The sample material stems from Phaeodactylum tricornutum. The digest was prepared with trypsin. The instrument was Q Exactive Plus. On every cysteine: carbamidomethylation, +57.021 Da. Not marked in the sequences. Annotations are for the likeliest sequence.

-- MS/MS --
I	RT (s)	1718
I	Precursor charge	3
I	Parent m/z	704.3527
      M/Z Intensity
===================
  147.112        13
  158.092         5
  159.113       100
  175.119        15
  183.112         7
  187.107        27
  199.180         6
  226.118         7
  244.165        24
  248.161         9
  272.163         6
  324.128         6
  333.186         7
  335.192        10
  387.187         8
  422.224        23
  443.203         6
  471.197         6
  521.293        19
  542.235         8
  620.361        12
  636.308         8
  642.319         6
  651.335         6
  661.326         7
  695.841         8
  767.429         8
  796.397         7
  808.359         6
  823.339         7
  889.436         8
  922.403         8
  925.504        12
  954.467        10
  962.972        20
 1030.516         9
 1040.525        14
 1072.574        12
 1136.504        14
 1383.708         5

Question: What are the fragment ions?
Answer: 159.113 = a(2); 187.107 = b(2); 422.224 = y(4); 962.972 = y(18)²⁺; 521.293 = y(5); 1040.525 = y(10); 147.112 = y(1); 620.361 = y(6); 925.504 = y(9); 954.467 = y(18)-NH3²⁺; 335.192 = y(3); 248.161 = y(2); 767.429 = y(7); 889.436 = y(17)²⁺; 642.319 = y(18)³⁺; 471.197 = internal FGEH; 324.128 = internal GEH; 1383.708 = y(13)

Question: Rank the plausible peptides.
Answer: SVFGEHATNKDGTFVVSSTK
Confidence: 0.99